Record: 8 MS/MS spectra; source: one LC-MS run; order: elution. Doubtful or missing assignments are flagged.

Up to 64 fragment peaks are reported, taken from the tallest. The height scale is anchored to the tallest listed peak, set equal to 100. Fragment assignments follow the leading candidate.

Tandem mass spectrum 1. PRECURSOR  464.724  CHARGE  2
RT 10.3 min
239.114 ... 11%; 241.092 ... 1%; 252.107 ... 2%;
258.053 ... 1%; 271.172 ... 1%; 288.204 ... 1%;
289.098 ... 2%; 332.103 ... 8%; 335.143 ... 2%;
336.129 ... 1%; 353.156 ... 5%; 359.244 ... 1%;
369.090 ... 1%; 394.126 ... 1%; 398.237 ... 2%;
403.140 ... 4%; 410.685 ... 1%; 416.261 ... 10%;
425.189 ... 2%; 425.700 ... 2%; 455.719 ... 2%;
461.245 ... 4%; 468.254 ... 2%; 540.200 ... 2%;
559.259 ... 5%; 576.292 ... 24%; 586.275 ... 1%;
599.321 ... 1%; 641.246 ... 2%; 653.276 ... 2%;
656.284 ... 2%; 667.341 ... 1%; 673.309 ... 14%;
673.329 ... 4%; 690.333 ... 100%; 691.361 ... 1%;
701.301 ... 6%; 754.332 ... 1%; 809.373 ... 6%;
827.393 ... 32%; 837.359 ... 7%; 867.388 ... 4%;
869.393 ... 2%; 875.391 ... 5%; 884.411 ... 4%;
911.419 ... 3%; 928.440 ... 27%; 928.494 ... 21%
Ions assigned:
m/z 288.204: y2 +LR
m/z 416.261: y4 +GA
m/z 576.292: y5 +C(+57.02)
m/z 690.333: y6 +N
m/z 827.393: y7 +H
m/z 239.114: b2 +TH
m/z 353.156: b3 +N
m/z 641.246: b6 +C(+57.02)GA
m/z 754.332: b7 +L
m/z 673.309: y6-NH3
m/z 335.143: b3-H2O
m/z 336.129: b3-NH3
m/z 455.719: prec-H2O(2+)
m/z 928.440: prec
m/z 252.107: int. HN
m/z 289.098: int. C(+57.02)GA
m/z 332.103: int. NC(+57.02)G
m/z 403.140: int. NC(+57.02)GA
Possible sequences: {"THNC(+57.02)GALR": "99%"}
Mods: carbamidomethylation on C4

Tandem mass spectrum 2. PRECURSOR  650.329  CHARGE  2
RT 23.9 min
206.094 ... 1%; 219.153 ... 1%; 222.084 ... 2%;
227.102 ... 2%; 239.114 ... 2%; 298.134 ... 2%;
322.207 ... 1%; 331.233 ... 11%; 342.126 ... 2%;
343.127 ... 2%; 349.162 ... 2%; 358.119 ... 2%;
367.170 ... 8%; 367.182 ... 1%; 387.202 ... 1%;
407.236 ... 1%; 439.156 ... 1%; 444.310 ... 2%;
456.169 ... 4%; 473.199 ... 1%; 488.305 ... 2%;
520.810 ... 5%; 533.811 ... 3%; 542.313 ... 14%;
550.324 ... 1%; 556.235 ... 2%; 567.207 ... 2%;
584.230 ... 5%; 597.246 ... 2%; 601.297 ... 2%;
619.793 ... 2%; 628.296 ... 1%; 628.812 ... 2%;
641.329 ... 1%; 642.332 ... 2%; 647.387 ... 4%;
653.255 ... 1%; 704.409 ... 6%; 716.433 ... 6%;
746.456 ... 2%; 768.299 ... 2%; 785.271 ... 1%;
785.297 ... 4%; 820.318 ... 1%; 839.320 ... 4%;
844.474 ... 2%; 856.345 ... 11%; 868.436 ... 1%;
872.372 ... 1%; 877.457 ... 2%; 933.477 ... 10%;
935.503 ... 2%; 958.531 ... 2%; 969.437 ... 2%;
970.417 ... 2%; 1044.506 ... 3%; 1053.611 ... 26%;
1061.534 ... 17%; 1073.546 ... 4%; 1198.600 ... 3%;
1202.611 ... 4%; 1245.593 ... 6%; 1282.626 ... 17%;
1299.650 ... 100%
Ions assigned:
m/z 704.409: y6
m/z 933.477: y9 +GGD
m/z 1061.534: y10 +Q
m/z 1198.600: y11 +H
m/z 239.114: b2 +TH
m/z 367.170: b3 +Q
m/z 1044.506: y10-NH3
m/z 349.162: b3-H2O
m/z 1299.650: prec
Possible sequences: {"THQGGDTPFLAR": "90%"}
Mods: none

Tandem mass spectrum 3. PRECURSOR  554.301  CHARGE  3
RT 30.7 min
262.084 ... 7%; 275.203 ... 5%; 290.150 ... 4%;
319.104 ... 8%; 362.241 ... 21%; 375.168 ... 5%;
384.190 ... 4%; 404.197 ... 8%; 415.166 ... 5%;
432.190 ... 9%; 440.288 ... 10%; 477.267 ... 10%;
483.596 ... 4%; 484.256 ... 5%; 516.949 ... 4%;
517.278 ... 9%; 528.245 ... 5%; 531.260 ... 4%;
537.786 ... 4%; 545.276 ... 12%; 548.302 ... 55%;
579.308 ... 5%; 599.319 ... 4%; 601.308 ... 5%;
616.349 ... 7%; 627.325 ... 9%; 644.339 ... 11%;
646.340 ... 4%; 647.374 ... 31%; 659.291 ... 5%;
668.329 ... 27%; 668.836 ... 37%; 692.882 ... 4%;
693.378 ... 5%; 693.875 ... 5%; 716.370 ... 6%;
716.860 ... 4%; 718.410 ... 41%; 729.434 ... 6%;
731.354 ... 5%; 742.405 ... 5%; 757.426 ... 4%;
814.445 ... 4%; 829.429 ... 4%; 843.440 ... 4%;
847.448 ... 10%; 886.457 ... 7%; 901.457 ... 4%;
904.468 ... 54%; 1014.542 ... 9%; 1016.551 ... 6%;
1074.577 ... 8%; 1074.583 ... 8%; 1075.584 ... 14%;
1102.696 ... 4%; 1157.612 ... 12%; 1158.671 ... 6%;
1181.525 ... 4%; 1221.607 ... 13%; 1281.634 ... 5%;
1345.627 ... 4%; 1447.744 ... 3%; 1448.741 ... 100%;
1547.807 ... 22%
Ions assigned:
m/z 275.203: y2 +KK
m/z 362.241: y3 +S
m/z 477.267: y4 +D
m/z 548.302: y5 +A
m/z 647.374: y6 +V
m/z 718.410: y7 +A
m/z 847.448: y8 +E
m/z 904.468: y9 +G
m/z 1074.577: y11 +GI
m/z 537.786: y11(2+)
m/z 1221.607: y12 +M(+15.99)
m/z 668.329: y13(2+) +N
m/z 1448.741: y14 +L
m/z 1547.807: y15 +V
m/z 440.288: b4
m/z 644.339: b6 +M(+15.99)G
m/z 757.426: b7 +I
m/z 814.445: b8 +G
m/z 1014.542: b10 +EA
m/z 829.429: y8-H2O
m/z 886.457: y9-H2O
m/z 1157.612: y12-CH4SO
m/z 716.370: y14-NH3(2+)
m/z 627.325: b6-NH3
m/z 1281.634: b13-H2O
m/z 616.349: a6
m/z 729.434: a7
m/z 262.084: int. NM(+15.99)
m/z 319.104: int. NM(+15.99)G
m/z 375.168: int. LNM(+15.99)
m/z 432.190: int. LNM(+15.99)G
m/z 668.836: y13(2+)+i
Possible sequences: {"IVLNM(+15.99)GIGEAVADSKK": "99%"}
Mods: oxidation on M5

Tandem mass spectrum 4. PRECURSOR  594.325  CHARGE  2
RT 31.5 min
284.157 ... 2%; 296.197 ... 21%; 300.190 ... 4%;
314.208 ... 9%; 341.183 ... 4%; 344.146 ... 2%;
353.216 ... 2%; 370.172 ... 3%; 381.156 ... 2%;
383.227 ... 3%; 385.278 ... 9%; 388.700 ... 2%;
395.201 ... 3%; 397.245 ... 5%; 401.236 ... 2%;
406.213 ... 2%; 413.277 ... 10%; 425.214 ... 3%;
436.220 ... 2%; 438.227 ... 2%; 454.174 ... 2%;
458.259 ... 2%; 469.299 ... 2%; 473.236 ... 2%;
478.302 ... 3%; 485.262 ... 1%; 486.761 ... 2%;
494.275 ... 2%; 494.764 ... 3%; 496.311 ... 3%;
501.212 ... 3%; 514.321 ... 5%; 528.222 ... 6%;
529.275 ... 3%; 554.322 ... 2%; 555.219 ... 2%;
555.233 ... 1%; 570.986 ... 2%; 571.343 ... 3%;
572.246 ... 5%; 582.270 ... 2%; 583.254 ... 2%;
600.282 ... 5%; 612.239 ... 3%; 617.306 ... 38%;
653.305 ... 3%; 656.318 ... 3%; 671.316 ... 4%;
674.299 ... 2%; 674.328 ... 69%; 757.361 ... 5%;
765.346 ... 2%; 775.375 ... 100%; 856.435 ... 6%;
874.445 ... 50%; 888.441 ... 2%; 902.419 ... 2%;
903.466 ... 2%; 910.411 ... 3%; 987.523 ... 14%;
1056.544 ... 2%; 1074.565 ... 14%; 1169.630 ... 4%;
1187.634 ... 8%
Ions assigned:
m/z 406.213: y4
m/z 617.306: y6 +PN
m/z 674.328: y7 +G
m/z 775.375: y8 +T
m/z 874.445: y9 +V
m/z 987.523: y10 +I
m/z 494.275: y10(2+)
m/z 1074.565: y11 +S
m/z 314.208: b3 +LSI
m/z 413.277: b4 +V
m/z 514.321: b5 +T
m/z 571.343: b6 +G
m/z 600.282: y6-NH3
m/z 757.361: y8-H2O
m/z 856.435: y9-H2O
m/z 485.262: y10-H2O(2+)
m/z 1056.544: y11-H2O
m/z 529.275: y11-NH3(2+)
m/z 296.197: b3-H2O
m/z 496.311: b5-H2O
m/z 385.278: a4
m/z 300.190: int. SIV
m/z 370.172: int. TGPN
Possible sequences: {"LSIVTGPNMAGK": "99%"}
Mods: none

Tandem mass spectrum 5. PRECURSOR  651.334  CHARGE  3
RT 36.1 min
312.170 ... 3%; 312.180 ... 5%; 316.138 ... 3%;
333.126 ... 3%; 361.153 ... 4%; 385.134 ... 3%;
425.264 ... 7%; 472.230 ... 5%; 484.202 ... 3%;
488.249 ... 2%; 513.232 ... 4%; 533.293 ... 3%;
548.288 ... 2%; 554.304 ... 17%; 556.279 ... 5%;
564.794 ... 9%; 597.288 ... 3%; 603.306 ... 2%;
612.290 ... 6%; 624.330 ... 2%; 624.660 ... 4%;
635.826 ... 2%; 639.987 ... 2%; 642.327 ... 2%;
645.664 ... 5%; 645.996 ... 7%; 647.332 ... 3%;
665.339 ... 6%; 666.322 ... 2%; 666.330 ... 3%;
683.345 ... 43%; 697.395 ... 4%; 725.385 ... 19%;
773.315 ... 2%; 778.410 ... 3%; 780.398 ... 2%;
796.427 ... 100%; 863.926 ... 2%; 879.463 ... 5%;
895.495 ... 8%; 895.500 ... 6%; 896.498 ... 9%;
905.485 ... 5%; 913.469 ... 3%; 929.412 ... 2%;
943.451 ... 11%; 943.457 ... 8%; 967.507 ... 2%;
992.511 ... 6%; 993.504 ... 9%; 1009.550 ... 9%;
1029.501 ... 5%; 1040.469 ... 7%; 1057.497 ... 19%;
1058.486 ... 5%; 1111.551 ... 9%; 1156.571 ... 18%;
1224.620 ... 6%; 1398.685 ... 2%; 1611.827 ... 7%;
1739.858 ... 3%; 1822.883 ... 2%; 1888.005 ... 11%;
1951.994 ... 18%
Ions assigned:
m/z 312.180: y2 +HR
m/z 425.264: y3 +I
m/z 554.304: y4 +E
m/z 683.345: y5 +E
m/z 895.500: y7 +VI
m/z 1009.550: y8 +N
m/z 1611.827: y14
m/z 863.926: y15(2+) +D
m/z 513.232: b5
m/z 612.290: b6 +V
m/z 725.385: b7 +L
m/z 796.427: b8 +A
m/z 943.457: b9 +M(+15.99)
m/z 472.230: b9(2+)
m/z 1057.497: b10 +N
m/z 1156.571: b11 +V
m/z 1398.685: b13 +IE
m/z 665.339: y5-H2O
m/z 666.322: y5-NH3
m/z 992.511: y8-NH3
m/z 778.410: b8-H2O
m/z 879.463: b9-CH4SO
m/z 993.504: b10-CH4SO
m/z 1040.469: b10-NH3
m/z 697.395: a7
m/z 1029.501: a10
m/z 645.664: prec-NH3(3+)
m/z 1951.994: prec
m/z 333.126: int. AM(+15.99)N
m/z 361.153: int. M(+15.99)NV
m/z 385.134: int. PDGD
m/z 484.202: int. PDGDV
m/z 597.288: int. PDGDVL
m/z 645.996: prec-NH3(3+)+i
Possible sequences: {"KPDGDVLAM(+15.99)NVIEEIHR": "99%"}
Mods: oxidation on M9

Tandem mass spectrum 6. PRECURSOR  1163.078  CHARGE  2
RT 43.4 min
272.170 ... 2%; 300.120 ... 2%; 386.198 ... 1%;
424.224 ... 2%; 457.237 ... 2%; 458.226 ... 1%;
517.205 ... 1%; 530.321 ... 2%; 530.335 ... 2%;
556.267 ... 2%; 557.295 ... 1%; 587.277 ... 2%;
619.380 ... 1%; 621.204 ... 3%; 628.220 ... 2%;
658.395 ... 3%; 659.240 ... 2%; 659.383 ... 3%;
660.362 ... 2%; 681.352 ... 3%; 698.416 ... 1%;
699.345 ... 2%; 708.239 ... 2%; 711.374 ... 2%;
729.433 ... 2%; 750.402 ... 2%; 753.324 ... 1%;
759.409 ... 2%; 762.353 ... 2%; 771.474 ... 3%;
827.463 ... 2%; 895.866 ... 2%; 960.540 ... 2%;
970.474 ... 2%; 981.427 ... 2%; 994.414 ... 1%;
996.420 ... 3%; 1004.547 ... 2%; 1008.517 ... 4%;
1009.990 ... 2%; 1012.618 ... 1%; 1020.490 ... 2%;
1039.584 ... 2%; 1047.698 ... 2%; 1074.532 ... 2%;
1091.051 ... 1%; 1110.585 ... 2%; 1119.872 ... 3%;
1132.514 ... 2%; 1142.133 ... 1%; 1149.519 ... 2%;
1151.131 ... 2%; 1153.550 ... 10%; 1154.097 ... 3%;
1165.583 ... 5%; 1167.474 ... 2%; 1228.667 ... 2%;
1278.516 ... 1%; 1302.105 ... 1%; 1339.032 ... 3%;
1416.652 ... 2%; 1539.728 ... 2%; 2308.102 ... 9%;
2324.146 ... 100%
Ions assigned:
m/z 530.335: y5
m/z 658.395: y6 +Q
m/z 771.474: y7 +L
m/z 1012.618: y9 +LQ
m/z 1228.667: y11 +SE
m/z 970.474: y17(2+)
m/z 386.198: b4
m/z 457.237: b5 +A
m/z 996.420: b9
m/z 587.277: b6-NH3
m/z 1167.474: b11-NH3
m/z 1154.097: prec-H2O(2+)
Possible sequences: {"ALSNAFNM(+15.99)MTSELQLQQAALK": "45%", "ALSNAFNMM(+15.99)TSELQLQQAALK": "40%"}
Positional isomers that this scan does not fully resolve.

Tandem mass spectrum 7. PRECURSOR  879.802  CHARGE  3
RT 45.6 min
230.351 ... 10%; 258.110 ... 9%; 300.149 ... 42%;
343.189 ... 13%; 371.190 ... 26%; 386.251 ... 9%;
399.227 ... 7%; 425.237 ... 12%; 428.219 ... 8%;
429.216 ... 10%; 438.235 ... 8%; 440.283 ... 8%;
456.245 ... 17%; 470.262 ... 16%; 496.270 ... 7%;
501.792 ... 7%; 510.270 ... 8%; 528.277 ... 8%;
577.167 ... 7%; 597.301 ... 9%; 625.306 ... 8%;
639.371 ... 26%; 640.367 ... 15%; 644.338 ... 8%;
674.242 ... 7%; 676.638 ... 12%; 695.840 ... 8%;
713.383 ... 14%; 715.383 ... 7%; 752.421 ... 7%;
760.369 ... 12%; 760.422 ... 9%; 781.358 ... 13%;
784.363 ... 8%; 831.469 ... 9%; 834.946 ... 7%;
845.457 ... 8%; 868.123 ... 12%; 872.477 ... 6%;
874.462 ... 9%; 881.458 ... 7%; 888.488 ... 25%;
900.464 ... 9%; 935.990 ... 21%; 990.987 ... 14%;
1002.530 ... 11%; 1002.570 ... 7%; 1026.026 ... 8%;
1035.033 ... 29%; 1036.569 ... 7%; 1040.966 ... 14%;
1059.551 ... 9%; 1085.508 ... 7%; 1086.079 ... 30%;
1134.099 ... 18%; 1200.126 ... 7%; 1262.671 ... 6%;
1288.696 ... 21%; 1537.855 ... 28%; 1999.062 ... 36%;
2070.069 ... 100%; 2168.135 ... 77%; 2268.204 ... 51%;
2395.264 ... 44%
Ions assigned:
m/z 760.422: y7
m/z 831.469: y8 +A
m/z 888.488: y9 +G
m/z 1288.696: y13
m/z 713.383: y14(2+) +H
m/z 1035.033: y20(2+)
m/z 2168.135: y21 +V
m/z 1134.099: y22(2+) +V
m/z 2395.264: y24 +GA
m/z 1262.671: y25(2+) +E
m/z 371.190: b4
m/z 470.262: b5 +V
m/z 640.367: b7 +VA
m/z 644.338: y6-NH3
m/z 990.987: y19-NH3(2+)
m/z 1026.026: y20-H2O(2+)
m/z 760.369: b15-H2O(2+)
m/z 258.110: int. EGA
Possible sequences: {"IEGAVVAQAMEIHGMVIGAVTAQSVR": "90%"}
Mods: none

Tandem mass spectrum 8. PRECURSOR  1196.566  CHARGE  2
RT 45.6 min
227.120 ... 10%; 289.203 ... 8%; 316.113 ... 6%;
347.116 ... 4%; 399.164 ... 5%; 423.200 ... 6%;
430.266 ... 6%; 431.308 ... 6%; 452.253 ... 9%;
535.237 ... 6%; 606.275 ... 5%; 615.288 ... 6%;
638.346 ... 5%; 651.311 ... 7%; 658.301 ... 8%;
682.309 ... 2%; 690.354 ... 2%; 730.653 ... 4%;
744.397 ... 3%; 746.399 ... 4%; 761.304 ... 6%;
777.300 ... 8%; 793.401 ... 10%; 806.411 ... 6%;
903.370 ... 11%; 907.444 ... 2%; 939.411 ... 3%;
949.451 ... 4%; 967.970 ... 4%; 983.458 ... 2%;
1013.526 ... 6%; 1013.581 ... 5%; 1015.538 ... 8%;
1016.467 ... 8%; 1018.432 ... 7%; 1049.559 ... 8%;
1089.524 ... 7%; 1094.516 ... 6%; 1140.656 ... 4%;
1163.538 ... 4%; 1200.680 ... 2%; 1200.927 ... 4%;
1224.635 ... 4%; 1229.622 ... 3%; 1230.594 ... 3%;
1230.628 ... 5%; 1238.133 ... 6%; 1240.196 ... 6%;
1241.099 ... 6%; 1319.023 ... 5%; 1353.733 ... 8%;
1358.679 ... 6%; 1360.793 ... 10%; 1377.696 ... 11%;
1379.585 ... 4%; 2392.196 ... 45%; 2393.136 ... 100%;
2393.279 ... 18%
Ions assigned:
m/z 1013.526: y11
m/z 1229.622: y13 +SE
m/z 316.113: b3 +GEE
m/z 615.288: b5 +IW
m/z 903.370: b7 +C(+57.02)Q
m/z 1016.467: b8 +L
m/z 1163.538: b9 +F
m/z 1379.585: b11 +SE
m/z 1358.679: y14-H2O
m/z 1094.516: y20-H2O(2+)
Possible sequences: {"GEEIWC(+57.02)QLFSEPAGGSDVAALR": "90%"}
Mods: carbamidomethylation on C6

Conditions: Organism: Caulobacter vibrioides NA1000. The sample: strain: NA1000; material: whole cells. Digestion was done with trypsin. Recorded on timsTOF Pro.